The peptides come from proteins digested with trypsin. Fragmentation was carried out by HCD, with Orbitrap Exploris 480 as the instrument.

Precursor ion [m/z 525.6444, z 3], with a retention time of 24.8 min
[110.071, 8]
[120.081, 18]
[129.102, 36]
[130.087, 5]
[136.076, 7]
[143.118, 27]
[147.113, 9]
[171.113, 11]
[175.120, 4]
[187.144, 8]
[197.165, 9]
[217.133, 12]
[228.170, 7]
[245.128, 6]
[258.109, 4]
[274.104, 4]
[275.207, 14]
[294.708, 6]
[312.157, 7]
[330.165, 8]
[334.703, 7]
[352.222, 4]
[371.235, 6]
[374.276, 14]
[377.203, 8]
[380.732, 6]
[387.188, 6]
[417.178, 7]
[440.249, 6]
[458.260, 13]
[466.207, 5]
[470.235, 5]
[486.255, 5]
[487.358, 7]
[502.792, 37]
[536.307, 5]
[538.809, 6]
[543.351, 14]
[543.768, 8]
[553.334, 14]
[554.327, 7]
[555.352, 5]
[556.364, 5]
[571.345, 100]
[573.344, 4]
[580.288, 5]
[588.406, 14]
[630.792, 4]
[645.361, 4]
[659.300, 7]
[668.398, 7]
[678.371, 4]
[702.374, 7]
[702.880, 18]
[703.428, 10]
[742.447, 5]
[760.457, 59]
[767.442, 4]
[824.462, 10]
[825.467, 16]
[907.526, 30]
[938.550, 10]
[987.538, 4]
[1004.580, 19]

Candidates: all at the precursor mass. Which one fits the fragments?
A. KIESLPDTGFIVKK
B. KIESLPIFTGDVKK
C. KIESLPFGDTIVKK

Candidate C. Totals of matched b and y ions: 12 for A, 11 for B and 17 for C.

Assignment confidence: very high, 99%
Labelled peaks: b5 (571.345) | y7 (760.457) | y9 2+ (502.792) | y1-H2O (129.102) | y8 (907.526) | y9 (1004.580) | imm. F (120.081) | y2 (275.207) | y5 (588.406) | b5-H2O (553.334) | a5 (543.351) | y3 (374.276) | b4 (458.260) | internal PF-CO (217.133) | y6 (703.428) | y1 (147.113) | internal IES (330.165) | internal PFGD (417.178) | y4 (487.358) | internal IES-H2O (312.157) | b6 (668.398) | internal VK (228.170) | b6 2+ (334.703) | internal GDTI (387.188) | internal PF (245.128) | y7 2+ (380.732) | y5 2+ (294.708) | b4-H2O (440.249) | y1-NH3 (130.087) | y7-H2O (742.447) | y6 2+ (352.222) | internal GDT (274.104)